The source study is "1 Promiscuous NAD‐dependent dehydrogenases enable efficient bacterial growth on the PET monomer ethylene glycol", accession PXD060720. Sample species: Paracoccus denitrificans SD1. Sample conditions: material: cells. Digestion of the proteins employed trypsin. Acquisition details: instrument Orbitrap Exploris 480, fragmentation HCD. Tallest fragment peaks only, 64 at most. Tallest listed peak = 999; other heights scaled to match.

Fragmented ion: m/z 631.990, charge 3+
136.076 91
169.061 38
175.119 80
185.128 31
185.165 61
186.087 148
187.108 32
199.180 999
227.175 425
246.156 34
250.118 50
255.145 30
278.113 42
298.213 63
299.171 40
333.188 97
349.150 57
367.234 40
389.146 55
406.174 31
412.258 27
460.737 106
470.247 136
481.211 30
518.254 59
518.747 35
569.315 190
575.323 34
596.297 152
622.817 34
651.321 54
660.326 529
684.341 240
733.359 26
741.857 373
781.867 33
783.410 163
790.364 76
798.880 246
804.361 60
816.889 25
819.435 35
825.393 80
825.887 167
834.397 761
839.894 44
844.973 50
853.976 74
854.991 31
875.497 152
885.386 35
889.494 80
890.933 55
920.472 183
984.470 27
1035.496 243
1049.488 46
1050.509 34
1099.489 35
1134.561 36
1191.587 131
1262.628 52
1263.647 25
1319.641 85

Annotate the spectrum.
175.119 = y1+; 246.156 = y2+; 333.188 = y3+; 470.247 = y4+; 569.315 = y5+; 684.341 = y6+; 783.410 = y7+; 920.472 = y8+; 460.737 = y8++; 1035.496 = y9+; 518.254 = y9++; 1134.561 = y10+; 1191.587 = y11+; 596.297 = y11++; 1262.628 = y12+; 1319.641 = y13+; 660.326 = y13++; 741.857 = y14++; 798.880 = y15++; 834.397 = y16++; 890.933 = y17++; 227.175 = b2+; 298.213 = b3+; 412.258 = b4+; 575.323 = b5+; 651.321 = y13-H2O++; 790.364 = y15-NH3++; 825.393 = y16-H2O++; 825.887 = y16-NH3++; 199.180 = a2+; 185.128 = internal IA; 186.087 = internal AN; 250.118 = internal NY-CO; 278.113 = internal NY; 299.171 = internal IAN; 349.150 = internal ANY; 406.174 = internal ANYG; 136.076 = immonium Y

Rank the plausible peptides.
- LIANYGAGVDHVDVHSAR, probability 99%